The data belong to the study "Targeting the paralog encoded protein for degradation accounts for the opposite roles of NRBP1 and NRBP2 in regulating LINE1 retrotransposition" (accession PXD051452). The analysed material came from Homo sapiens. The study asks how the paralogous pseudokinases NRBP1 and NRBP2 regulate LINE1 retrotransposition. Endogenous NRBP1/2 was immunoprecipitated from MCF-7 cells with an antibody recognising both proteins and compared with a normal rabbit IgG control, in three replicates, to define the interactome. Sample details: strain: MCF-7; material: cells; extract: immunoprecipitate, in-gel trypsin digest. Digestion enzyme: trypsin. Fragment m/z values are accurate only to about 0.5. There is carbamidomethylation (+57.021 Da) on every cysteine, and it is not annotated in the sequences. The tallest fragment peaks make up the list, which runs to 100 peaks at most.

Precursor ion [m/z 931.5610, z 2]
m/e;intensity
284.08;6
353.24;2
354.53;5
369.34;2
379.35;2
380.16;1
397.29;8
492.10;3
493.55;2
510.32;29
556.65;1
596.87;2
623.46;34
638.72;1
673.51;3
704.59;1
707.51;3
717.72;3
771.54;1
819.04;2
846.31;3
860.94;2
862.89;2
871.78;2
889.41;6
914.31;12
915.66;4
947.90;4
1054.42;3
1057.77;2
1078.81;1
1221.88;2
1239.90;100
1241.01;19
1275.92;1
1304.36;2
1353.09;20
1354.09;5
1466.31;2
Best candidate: [+26.0157]-EQLIIPQVPLFNILAK
Posterior probability: 0.40
Peaks accounted for: b2 = 284.08 | a3 = 369.34 | b3-18 = 379.35 | b3 = 397.29 | b4 = 510.32 | b5 = 623.46 | y8 = 915.66 | y11-18 = 1221.88 | y11 = 1239.90 | y11 iso1 = 1241.01 | y12 = 1353.09 | y12 iso1 = 1354.09